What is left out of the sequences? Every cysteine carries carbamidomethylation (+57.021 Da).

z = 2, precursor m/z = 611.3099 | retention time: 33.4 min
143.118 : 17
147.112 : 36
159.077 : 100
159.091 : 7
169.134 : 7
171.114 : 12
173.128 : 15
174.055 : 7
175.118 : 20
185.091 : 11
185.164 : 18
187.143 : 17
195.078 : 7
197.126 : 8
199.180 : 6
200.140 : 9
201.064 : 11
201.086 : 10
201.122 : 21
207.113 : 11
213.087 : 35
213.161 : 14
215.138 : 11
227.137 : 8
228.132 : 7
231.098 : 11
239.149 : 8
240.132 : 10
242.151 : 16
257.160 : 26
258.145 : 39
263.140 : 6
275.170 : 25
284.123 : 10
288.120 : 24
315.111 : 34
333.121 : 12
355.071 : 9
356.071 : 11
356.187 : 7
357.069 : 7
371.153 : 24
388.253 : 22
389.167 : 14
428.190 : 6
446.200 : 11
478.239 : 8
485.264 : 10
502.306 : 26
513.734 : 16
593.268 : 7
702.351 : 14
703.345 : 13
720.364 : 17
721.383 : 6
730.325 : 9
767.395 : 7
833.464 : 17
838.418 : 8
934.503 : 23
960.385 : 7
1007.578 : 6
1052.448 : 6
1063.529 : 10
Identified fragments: 147.112 = y1, 159.077 = b2, 159.091 = imm. W, 187.143 = internal TL-CO, 197.126 = internal TL-H2O, 200.140 = internal NI-CO, 201.086 = internal AE, 213.087 = internal ET-H2O, 215.138 = internal TL, 228.132 = internal NI, 231.098 = internal ET, 242.151 = internal IQ, 257.160 = y2-H2O, 258.145 = y2-NH3, 275.170 = y2, 288.120 = b3, 333.121 = internal W[Dioxidation]N, 371.153 = b4-H2O, 388.253 = y3, 389.167 = b4, 446.200 = internal LW[Dioxidation]N, 485.264 = y4-NH3, 502.306 = y4, 703.345 = y5-NH3, 720.364 = y5, 833.464 = y6, 934.503 = y7, 1063.529 = y8
Proposed peptide: SAETLW[Dioxidation]NIQK, 90%
Modifications: dioxidation on W6
Chemical formula: C53H84N14O19
Calculated mass: 1220.6037 Da
Mass error: +1.3 ppm
Intensity explained: 60%
Species: Homo sapiens

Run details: The sample is from Homo sapiens. Sample conditions: material: spermatozoa; clinical group: healthy normozoospermic fertile. The peptides result from digestion with trypsin. Mass spectrometer: Q Exactive HF.